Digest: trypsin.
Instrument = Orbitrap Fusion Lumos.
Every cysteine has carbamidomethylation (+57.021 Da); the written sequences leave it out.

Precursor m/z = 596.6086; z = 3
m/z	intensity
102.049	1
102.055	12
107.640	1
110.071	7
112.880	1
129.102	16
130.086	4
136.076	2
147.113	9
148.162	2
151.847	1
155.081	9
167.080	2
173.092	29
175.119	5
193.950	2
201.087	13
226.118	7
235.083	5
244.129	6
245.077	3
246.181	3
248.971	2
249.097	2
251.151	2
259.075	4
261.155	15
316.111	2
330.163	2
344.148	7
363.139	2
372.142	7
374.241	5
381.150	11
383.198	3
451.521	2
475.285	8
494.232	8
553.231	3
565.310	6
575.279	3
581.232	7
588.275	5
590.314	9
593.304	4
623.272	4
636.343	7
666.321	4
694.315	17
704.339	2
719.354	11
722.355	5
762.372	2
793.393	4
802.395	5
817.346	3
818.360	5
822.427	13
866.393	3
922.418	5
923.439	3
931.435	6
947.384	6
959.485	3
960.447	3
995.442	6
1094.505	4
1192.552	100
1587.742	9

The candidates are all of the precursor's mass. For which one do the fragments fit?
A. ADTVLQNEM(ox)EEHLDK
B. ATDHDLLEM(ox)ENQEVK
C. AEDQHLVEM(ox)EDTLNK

C, peptide AEDQHLVEM(ox)EDTLNK.

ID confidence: confident, 99%
Explained peaks:
147.113,y1+ +K
261.155,y2+ +N
374.241,y3+ +L
475.285,y4+ +T
590.314,y5+ +D
719.354,y6+ +E
866.393,y7+ +M(ox)
995.442,y8+ +E
1094.505,y9+ +V
1587.742,y13+
201.087,b2+ +AE
316.111,b3+ +D
581.232,b5+ +QH
694.315,b6+ +L
793.393,b7+ +V
922.418,b8+ +E
129.102,y1-H2O+
130.086,y1-NH3+
244.129,y2-NH3+
802.395,y7-CH4SO+
931.435,y8-CH4SO+
173.092,a2+
666.321,a6+
575.279,precursor-CH4SO+++
381.150,internal DQH
494.232,internal DQHL
102.055,immonium E
110.071,immonium H